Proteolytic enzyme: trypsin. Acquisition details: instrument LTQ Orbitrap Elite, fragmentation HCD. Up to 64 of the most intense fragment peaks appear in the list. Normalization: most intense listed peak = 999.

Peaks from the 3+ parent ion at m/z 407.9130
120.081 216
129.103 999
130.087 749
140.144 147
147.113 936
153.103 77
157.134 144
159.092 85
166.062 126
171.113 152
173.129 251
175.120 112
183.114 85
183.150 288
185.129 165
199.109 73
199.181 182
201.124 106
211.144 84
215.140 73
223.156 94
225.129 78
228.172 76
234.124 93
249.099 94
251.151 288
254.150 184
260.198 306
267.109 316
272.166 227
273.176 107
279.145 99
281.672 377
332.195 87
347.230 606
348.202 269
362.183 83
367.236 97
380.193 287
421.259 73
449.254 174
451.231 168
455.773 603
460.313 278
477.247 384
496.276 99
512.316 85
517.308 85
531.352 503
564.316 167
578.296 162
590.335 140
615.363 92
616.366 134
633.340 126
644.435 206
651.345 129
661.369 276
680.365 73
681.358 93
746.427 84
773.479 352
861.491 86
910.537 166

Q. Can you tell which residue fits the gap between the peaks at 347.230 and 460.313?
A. They sit 113.083 apart, and that matches leucine or isoleucine (L/I) (residue mass 113.084).

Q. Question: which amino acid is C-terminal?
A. Lysine, K.

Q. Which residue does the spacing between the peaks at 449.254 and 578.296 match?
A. The gap comes to 129.042. The residue that fits is glutamate (E), residue mass 129.043.

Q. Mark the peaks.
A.
y1: 147.113
y2: 260.198
y3: 347.230
y4: 460.313
y5: 531.352
y6: 644.435
y7: 773.479
y8: 910.537
y8++: 455.773
y9++: 512.316
b2: 199.109
b4: 449.254
b4++: 225.129
b5: 578.296
y1-H2O: 129.103
y1-NH3: 130.087
a2: 171.113
a4: 421.259
internal-IA-CO: 157.134
internal-LS-CO: 173.129
internal-LS-H2O: 183.114
internal-PL-CO: 183.150
internal-IA: 185.129
internal-LS: 201.124
internal-PL: 211.144
internal-LH-CO: 223.156
internal-HE-H2O: 249.099
internal-LH: 251.151
internal-HE: 267.109
internal-PLH: 348.202
internal-LHE-H2O: 362.183
internal-LHE: 380.193
internal-HEIA: 451.231
internal-PLHE: 477.247
internal-PLHEI: 590.335
internal-PLHEIA: 661.369

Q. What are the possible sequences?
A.
* TPLHEIALSIK [99%]